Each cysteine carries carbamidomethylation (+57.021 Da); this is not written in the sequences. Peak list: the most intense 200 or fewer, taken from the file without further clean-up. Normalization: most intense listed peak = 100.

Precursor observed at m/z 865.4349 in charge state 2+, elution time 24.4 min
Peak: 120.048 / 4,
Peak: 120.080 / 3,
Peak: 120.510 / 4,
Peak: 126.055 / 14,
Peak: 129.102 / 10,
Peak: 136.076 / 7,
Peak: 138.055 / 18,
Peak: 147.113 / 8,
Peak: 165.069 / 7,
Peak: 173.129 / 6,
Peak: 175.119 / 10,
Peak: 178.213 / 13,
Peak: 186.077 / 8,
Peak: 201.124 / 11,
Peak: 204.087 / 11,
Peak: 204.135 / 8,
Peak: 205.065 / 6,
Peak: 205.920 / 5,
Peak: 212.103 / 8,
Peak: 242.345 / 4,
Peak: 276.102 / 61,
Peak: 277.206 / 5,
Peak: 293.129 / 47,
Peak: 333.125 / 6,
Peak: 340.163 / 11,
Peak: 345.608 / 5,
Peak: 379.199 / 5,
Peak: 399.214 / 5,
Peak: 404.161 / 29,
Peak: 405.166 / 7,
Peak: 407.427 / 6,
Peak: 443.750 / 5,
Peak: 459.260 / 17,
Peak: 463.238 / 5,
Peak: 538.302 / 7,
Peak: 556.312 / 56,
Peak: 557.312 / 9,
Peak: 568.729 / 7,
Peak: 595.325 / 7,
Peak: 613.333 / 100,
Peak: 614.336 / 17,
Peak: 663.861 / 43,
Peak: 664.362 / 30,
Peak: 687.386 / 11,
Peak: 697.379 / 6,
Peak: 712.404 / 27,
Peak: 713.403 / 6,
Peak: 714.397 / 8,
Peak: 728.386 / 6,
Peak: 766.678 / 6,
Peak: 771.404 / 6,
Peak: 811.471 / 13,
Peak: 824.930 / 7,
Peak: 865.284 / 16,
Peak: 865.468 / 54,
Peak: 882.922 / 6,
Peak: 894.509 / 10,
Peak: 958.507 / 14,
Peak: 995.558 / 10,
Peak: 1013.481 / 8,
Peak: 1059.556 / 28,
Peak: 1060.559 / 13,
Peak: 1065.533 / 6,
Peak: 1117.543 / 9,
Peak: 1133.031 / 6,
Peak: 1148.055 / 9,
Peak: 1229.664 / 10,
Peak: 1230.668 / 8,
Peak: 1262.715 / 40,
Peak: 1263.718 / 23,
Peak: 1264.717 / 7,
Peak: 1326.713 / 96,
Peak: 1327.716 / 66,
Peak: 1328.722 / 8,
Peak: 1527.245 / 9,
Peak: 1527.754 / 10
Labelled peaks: 147.113 = y1 +K | 204.135 = y2 +G | 459.260 = y5 +PGT | 556.312 = y6 +P | 613.333 = y7 +G | 712.404 = y8 +V | 811.471 = y9 +V | 958.507 = y10 +M(+15.99) | 1059.556 = y11 +T | 1229.664 = y13 +GL | 1326.713 = y14 +P | 663.861 = y14²⁺ | 276.102 = b3 +AGM(+15.99) | 404.161 = b4 +Q | 1117.543 = b11 | 129.102 = y1-H2O | 538.302 = y6-H2O | 595.325 = y7-H2O | 894.509 = y10-CH4SO | 995.558 = y11-CH4SO | 1262.715 = y14-CH4SO | 212.103 = b3-CH4SO | 340.163 = b4-CH4SO | 205.065 = GM(+15.99) internal | 333.125 = GM(+15.99)Q internal | 405.166 = b4 M+1 | 557.312 = y6 M+1 | 614.336 = y7 M+1 | 664.362 = y14²⁺ M+1 | 713.403 = y8 M+1 | 1060.559 = y11 M+1 | 1230.668 = y13 M+1 | 1263.718 = y14-CH4SO M+1 | 1264.717 = y14-CH4SO M+2 | 1327.716 = y14 M+1 | 1328.722 = y14 M+2
Candidate sequences:
1) AGM(+15.99)QPGLTM(+15.99)VVGPPGTGK: firm
Molecular formula: C73H124N20O24S2
Share of listed intensity explained: 68%
Cleavages seen: 12 of 17
Protein match: RNA helicase aquarius (AQR, O60306)
Observed mass: 1728.855 Da

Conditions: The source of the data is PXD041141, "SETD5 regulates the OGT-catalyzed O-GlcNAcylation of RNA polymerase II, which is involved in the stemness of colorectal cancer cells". The sample was taken from Homo sapiens. Digest: trypsin. Fragmentation was carried out by HCD, with Orbitrap Fusion Lumos as the instrument.